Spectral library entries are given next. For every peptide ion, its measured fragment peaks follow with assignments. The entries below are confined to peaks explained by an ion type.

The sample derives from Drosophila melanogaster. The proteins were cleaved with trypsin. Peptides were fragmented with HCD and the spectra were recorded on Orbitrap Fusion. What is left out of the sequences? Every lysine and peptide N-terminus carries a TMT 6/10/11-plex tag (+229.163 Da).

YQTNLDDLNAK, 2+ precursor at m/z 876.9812
230.1705 / 100 whole tag
344.1456 / 2 int. LDD
365.2391 / 22 a1
376.2763 / 32 y1
393.2341 / 39 b1
447.3136 / 24 y2
458.1888 / 2 int. NLDD
493.2982 / 10 a2
521.2932 / 34 b2
544.3306 / 4 y3-17
561.3571 / 22 y3
594.3463 / 7 a3
604.3306 / 2 b3-18
622.3412 / 15 b3
674.4415 / 36 y4
708.3897 / 5 a4
718.3745 / 2 b4-18
736.3848 / 25 b4
772.4409 / 2 y5-17
789.4690 / 25 y5
821.4744 / 6 a5
849.4694 / 10 b5
867.9777 / 5 precursor-18^2+
868.4722 / 13 precursor-17^2+
887.4691 / 2 y6-17
904.4963 / 13 y6
947.4695 / 2 b6-17
964.4963 / 23 b6
1017.5806 / 7 y7
1061.5126 / 2 b7-18
1062.4973 / 4 b7-17
1079.5233 / 36 b7
1114.5977 / 2 y8-17
1131.6239 / 7 y8
1192.6080 / 6 b8
1232.6720 / 8 y9
1306.6516 / 8 b9
1343.7059 / 3 y10-17
1360.7355 / 3 y10
1377.6896 / 4 b10
Reliability: very high

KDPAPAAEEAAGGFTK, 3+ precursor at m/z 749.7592
120.0810 / 5 immonium F
141.1025 / 3 int. PA-28
169.0974 / 6 int. PA
201.0872 / 5 int. AE
230.1704 / 41 whole tag
240.1345 / 7 int. APA
294.2179 / 3 b1^2+
330.1298 / 4 int. AEE
351.7313 / 100 b2^2+
369.1771 / 6 int. PAAE
376.2759 / 26 y1
400.2576 / 7 b3^2+
435.7763 / 31 b4^2+
477.3238 / 31 y2
484.3027 / 10 b5^2+
498.2199 / 5 int. PAAEE
519.8214 / 31 b6^2+
555.3400 / 24 b7^2+
569.2571 / 3 int. PAAEEA
587.4288 / 10 b1
619.8616 / 34 b8^2+
624.3925 / 13 y3
681.4141 / 20 y4
684.3831 / 35 b9^2+
684.8845 / 44 b9^2+ isotope
702.4559 / 43 b2
719.9017 / 15 b10^2+
720.4022 / 20 b10^2+ isotope
738.4357 / 55 y5
755.4201 / 4 b11^2+
755.9217 / 5 b11^2+ isotope
809.4730 / 35 y6
842.5514 / 15 a4
870.5463 / 19 b4
880.5103 / 24 y7
991.5427 / 3 y8-18
1009.5530 / 10 y8
1038.6360 / 3 b6
1109.6731 / 3 b7
1138.5955 / 6 y9
1209.6323 / 6 y10
1210.6368 / 7 y10 isotope
1377.7227 / 4 y12
1378.7257 / 6 y12 isotope
Reliability: very high

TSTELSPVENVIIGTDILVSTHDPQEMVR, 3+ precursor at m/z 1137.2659
169.1336 / 8 int. PV-28
175.1190 / 6 y1
186.1237 / 2 int. NV-28
197.1285 / 7 int. PV
199.1805 / 3 int. II-28
214.1187 / 2 int. NV
226.0822 / 3 int. EN-18
226.1184 / 3 int. PQ
227.1752 / 2 int. II
230.1701 / 7 whole tag
244.0927 / 5 int. EN
253.0929 / 3 int. HD
326.1708 / 16 int. PVE
331.2177 / 2 b1
343.1609 / 4 int. VEN
355.1609 / 4 int. PQE
387.1871 / 5 int. IGTD
405.2274 / 4 y3
413.2027 / 3 int. SPVE
418.2496 / 2 b2
440.2137 / 18 int. PVEN
441.1726 / 4 int. STHD
486.2015 / 3 int. PQEM
519.2975 / 4 b3
539.2820 / 4 int. PVENV
620.3451 / 3 a4
648.3401 / 23 b4
733.4295 / 3 a5
742.3538 / 4 y6-17
759.3816 / 100 y6
761.4246 / 27 b5
820.4609 / 3 a6
830.4460 / 18 b6-18
848.4562 / 73 b6
874.4088 / 5 y7
1011.4678 / 4 y8
1016.5823 / 2 a8
1044.5771 / 13 b8
1112.5150 / 3 y9
1173.6199 / 10 b9
1199.5463 / 10 y10
1200.5492 / 10 y10 isotope
1287.6625 / 13 b10
1298.6152 / 6 y11
1299.6173 / 7 y11 isotope
1386.7310 / 7 b11
1411.6989 / 6 y12
1499.8147 / 3 b12
1524.7821 / 3 y13
1797.8778 / 4 y16
1798.8807 / 6 y16 isotope
1910.9548 / 2 y17
Reliability: very high

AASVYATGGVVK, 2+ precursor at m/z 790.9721
136.0756 / 3 immonium Y
230.1695 / 100 whole tag
273.2115 / 22 a1
301.2063 / 39 b1
344.2480 / 11 a2
372.2430 / 32 b2
376.2744 / 80 y1
431.2799 / 9 a3
441.2642 / 8 b3-18
459.2749 / 70 b3
475.3425 / 35 y2
530.3482 / 24 a4
540.3324 / 11 b4-18
558.3431 / 51 b4
574.4111 / 7 y3
631.4318 / 14 y4
688.4535 / 33 y5
693.4111 / 9 a5
721.4061 / 47 b5
781.9661 / 5 precursor-18^2+
860.5382 / 30 y7
865.4933 / 3 a7
893.4905 / 14 b7
950.5116 / 8 b8
1007.5330 / 25 b9
1023.6005 / 36 y8
1078.6024 / 6 a10
1106.6010 / 19 b10
1122.6691 / 9 y9
1205.6686 / 9 b11
1209.7001 / 11 y10
1280.7377 / 10 y11
Reliability: very high

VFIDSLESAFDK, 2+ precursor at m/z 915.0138
120.0806 / 6 immonium F
201.1229 / 2 int. SL
230.1696 / 100 whole tag
301.2427 / 26 a1
329.2375 / 41 b1
376.2744 / 80 y1
448.3110 / 6 a2
476.3055 / 33 b2
491.3015 / 14 y2
561.3939 / 5 a3
589.3888 / 10 b3
638.3696 / 13 y3
704.4161 / 41 b4
709.4067 / 10 y4
791.4498 / 13 b5
796.4380 / 22 y5
886.5205 / 3 b6-18
904.5320 / 6 b6
905.5363 / 6 b6 isotope
905.9998 / 5 precursor-18^2+
925.4808 / 11 y6
1033.5739 / 11 b7
1034.5787 / 13 b7 isotope
1038.5630 / 5 y7
1120.6042 / 2 b8
1125.5963 / 15 y8
1191.6394 / 5 b9
1240.6238 / 10 y9
1353.7015 / 7 y10
1453.7351 / 5 b11
1454.7355 / 7 b11 isotope
1500.7694 / 7 y11
1501.7739 / 12 y11 isotope
Reliability: high